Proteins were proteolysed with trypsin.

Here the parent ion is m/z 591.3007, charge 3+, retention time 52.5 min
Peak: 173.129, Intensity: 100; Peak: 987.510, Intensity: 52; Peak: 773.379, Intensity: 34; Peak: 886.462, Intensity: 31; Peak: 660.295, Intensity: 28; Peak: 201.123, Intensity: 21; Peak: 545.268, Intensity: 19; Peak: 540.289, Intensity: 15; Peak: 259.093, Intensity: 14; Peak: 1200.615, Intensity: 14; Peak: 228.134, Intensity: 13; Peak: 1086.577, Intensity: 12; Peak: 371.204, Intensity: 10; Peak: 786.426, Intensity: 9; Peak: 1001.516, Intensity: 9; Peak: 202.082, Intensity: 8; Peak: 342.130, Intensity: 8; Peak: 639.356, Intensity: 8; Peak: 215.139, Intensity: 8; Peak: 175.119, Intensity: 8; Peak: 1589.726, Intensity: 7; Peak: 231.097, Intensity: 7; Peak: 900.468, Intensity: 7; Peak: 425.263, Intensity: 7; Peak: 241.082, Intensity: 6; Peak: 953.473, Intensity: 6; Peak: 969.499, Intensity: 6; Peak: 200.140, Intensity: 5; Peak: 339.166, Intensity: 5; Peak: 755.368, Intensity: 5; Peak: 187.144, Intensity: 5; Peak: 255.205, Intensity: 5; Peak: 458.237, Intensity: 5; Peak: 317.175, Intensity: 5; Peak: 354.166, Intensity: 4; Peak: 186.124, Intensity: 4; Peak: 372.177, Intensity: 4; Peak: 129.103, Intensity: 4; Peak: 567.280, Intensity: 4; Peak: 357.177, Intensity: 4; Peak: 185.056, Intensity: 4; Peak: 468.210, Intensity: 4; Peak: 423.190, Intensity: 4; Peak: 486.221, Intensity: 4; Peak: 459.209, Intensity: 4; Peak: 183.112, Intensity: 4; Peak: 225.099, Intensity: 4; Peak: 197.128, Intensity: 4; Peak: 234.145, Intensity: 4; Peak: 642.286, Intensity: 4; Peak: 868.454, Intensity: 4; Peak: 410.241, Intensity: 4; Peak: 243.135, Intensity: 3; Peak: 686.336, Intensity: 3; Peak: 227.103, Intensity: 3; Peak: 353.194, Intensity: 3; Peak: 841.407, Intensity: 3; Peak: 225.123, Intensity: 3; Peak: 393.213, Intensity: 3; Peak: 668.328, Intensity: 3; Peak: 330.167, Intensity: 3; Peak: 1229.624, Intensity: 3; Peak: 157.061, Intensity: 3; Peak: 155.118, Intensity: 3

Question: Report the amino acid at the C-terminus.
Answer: Lysine, written K.

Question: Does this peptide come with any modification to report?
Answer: The answer is no.

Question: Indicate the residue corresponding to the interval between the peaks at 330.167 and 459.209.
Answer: The spacing of 129.042 matches glutamate (E), whose residue mass is 129.043.

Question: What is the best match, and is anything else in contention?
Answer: SLEELNVTLLDSSHSK 0.90

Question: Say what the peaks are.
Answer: y2+ 234.145; y3+ 371.204; y4+ 458.237; y5+ 545.268; y6+ 660.295; y7+ 773.379; y9+ 987.510; y10+ 1086.577; y11+ 1200.615; b2+ 201.123; b3+ 330.167; b4+ 459.209; b6+ 686.336; y1-H2O+ 129.103; y3-H2O+ 353.194; y6-H2O+ 642.286; y7-H2O+ 755.368; y9-H2O+ 969.499; b2-H2O+ 183.112; b6-H2O+ 668.328; a2+ 173.129; parent++ 886.462; internal-TL-CO 187.144; internal-TL-H2O 197.128; internal-LN-CO 200.140; internal-TL 215.139; internal-SH 225.099; internal-LE-H2O 225.123; internal-LN 228.134; internal-EE-CO 231.097; internal-EE-H2O 241.082; internal-LE 243.135; internal-EE 259.093; internal-ELN-H2O 339.166; internal-LEE-H2O 354.166; internal-ELN 357.177; internal-LEE 372.177; internal-EELN 486.221

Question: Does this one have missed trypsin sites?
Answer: It has none.

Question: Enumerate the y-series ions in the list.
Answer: y2, y3, y4, y5, y6, y7, y9, y10 and y11.

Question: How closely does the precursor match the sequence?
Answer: Calculated m/z 591.3073 implies an error of -11.1 ppm.